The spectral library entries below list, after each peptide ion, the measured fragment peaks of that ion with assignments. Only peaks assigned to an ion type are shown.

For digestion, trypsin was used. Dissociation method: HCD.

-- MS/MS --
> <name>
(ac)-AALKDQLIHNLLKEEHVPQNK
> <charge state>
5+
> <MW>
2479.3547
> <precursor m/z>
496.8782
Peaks
110.071;28(imm H) 114.055;47(b1) 129.102;81(y1-H2O) 147.112;9(y1) 157.133;35(internal AL-CO)
185.091;9(b2) 185.128;9(internal AL) 226.118;17(internal PQ) 242.186;6(internal LK) 244.092;9(internal DQ)
251.149;5(internal IH) 252.108;5(internal HN) 261.155;23(y2) 293.171;4(y5^2+) 340.160;8(internal PQN)
357.176;8(internal DQL) 372.187;7(y3-NH3) 428.252;4(internal ALKD) 485.271;5(internal LKDQ) 486.267;100(y4)
611.333;6(y10^2+) 630.362;5(b11^2+) 722.392;14(y6) 1108.578;7(y9) 1334.736;7(y11)
1448.785;13(y12) 1585.844;33(y13) 1812.013;5(y15) 1896.036;18(b16) 1923.048;4(y16-NH3)
2055.095;26(y17) 2183.190;35(y18) 2296.284;18(y19) 2367.323;39(y20)
Estimated confidence: 98%

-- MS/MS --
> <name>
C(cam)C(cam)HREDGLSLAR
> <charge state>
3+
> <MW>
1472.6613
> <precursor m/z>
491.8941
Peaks
110.071;7(imm H) 133.043;25(a1) 175.118;17(y1) 223.641;5(y4^2+) 246.156;8(y2)
307.617;7(b4^2+) 321.068;5(b2) 359.239;12(y3) 372.136;14(b5^2+) 385.208;5(y10^3+)
420.644;6(b6-H2O^2+) 446.271;67(y4) 485.890;39(prec-H2O^3+) 486.220;84(prec-NH3^3+) 538.234;6(internal HRED)
558.221;11(b9^2+) 559.356;9(y5) 616.376;45(y6) 731.406;6(y7) 858.296;35(b6)
860.440;7(y8) 915.314;31(b7) 1016.544;31(y9) 1028.401;8(b8) 1097.415;9(b9-H2O)
1153.601;100(y10) 1313.635;45(y11)
Estimated confidence: 99%

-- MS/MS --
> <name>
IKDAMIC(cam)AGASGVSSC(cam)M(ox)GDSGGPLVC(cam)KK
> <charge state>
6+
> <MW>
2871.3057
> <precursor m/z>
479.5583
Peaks
129.102;48(y1-H2O) 133.043;54(imm C(cam)) 147.077;17(internal SS-CO) 175.071;16(internal SS) 211.146;8(internal PL)
244.131;11(internal KD) 274.122;10(internal IC(cam)) 289.097;11(internal C(cam)AG) 308.074;43(internal C(cam)M(ox)) 320.093;16(internal M(ox)GD)
360.132;15(internal C(cam)AGA) 435.238;40(y3) 446.205;14(internal KDAM) 534.310;25(y4) 588.278;13(b12^2+)
647.390;16(y5) 672.375;16(b6) 744.443;19(y6) 801.471;15(y7) 832.406;10(b7)
858.489;12(y8) 945.523;68(y9) 1060.546;16(y10) 1117.575;100(y11) 1264.603;34(y12)
1424.642;69(y13) 1598.696;25(y15)
Estimated confidence: 99%

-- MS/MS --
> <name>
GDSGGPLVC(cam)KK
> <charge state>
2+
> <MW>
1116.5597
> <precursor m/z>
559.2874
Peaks
84.081;29(imm K-NH3) 86.096;46(imm L/I) 127.087;7(internal GP-CO) 129.102;66(y1-H2O) 133.043;32(imm C(cam))
145.061;26(a2) 147.113;37(y1) 155.082;11(internal GP) 173.055;39(b2) 183.149;13(internal PL-CO)
202.082;8(internal SGG) 211.143;7(internal PL) 212.103;6(internal GGP) 242.077;12(b3-H2O) 260.085;6(b3)
275.208;28(y2) 289.134;27(internal C(cam)K) 299.100;11(b4-H2O) 325.186;8(internal GGPL) 356.121;14(b5-H2O)
372.725;46(y6^2+) 374.131;8(b5) 388.201;8(internal VC(cam)K) 401.237;41(y7^2+) 429.747;41(y8^2+)
435.239;96(y3) 464.260;7(y9-H2O^2+) 473.263;100(y9^2+) 530.774;13(y10^2+) 534.308;49(y4)
550.283;26(prec-H2O^2+) 584.268;14(b7) 598.338;7(internal PLVC(cam)K) 647.391;23(y5) 744.444;73(y6)
801.465;46(y7) 858.489;42(y8) 945.518;34(y9) 1117.561;6(prec)
Estimated confidence: 99%

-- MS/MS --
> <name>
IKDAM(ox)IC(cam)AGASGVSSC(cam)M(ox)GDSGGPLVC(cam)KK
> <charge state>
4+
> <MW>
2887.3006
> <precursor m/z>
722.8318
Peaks
129.102;32(y1-H2O) 133.043;15(imm C(cam)) 232.076;5(internal C(cam)A) 244.130;7(internal KD) 274.122;5(internal IC(cam))
275.209;7(y2) 289.096;5(internal C(cam)AG) 289.133;5(internal C(cam)K) 334.107;7(internal DAM(ox)) 435.239;32(y3)
511.289;5(b5-CH4SO) 534.307;7(y4) 559.289;6(y11^2+) 575.287;15(b5) 587.270;4(b12-H2O^2+)
688.372;17(b6) 744.447;7(y6) 848.399;7(b7) 858.488;8(y8) 919.439;11(b8)
945.520;20(y9) 976.457;29(b9) 983.503;8(b10-CH4SO) 1019.498;5(a10) 1047.499;15(b10)
1117.566;15(y11) 1191.553;15(b12) 1264.605;9(y12) 1424.636;17(y13) 1447.667;5(b15-NH3)
1511.669;23(y14) 1534.701;20(y15-CH4SO) 1598.699;100(y15) 1690.793;12(y17-CH4SO) 1697.773;22(y16)
1736.791;4(y17-H2O) 1754.790;44(y17) 1777.823;11(y18-CH4SO) 1841.823;60(y18) 1905.885;7(y20-CH4SO)
1912.865;11(y19) 1969.882;31(y20) 1976.927;4(y21-CH4SO) 2040.920;19(y21)
Estimated confidence: 99%